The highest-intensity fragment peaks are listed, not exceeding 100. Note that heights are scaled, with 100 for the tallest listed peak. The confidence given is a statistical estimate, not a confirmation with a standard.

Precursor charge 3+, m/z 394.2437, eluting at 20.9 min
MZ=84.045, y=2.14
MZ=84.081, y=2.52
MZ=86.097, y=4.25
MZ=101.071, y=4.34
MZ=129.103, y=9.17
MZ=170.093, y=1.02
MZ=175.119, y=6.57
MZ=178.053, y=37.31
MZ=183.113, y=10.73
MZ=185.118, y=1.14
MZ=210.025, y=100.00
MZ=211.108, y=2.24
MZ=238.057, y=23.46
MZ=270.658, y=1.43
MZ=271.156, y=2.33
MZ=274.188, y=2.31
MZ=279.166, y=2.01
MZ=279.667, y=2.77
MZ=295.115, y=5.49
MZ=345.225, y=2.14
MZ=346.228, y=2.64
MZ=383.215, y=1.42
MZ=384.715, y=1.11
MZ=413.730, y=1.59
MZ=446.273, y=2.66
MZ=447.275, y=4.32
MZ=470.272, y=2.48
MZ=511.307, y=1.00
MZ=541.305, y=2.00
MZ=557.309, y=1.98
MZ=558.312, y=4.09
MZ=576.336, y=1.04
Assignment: LKLSEVKHAR
Reliability: good
Molecular formula: C52H93N17O14
Monoisotopic mass: 1179.7088 Da
Error: +0.4 ppm
Explained intensity: 9%
Bonds covered: 5 of 9
Order not fixed by the main ion series: L1-K2, S4-V6, H8-A9
Peak identities: 175.119 (y1), 383.215 (y3), 511.307 (y4), 413.730 (y7++), 470.272 (y8++), 84.045 (immonium E-H2O), 84.081 (immonium K-NH3), 86.097 (immonium L/I)

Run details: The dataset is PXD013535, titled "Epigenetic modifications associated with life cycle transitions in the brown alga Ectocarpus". The sample comes from Ectocarpus siliculosus. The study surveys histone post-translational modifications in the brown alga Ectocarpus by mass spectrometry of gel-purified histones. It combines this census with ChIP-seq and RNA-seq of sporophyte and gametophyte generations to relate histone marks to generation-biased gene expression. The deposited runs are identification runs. Sample conditions: strain: Ec32; material: histones from isolated nuclei; extract: acid-extracted histones, SDS-PAGE gel band, protease digest. The digest was prepared with trypsin. Fragmentation: HCD; instrument: Q Exactive HF-X.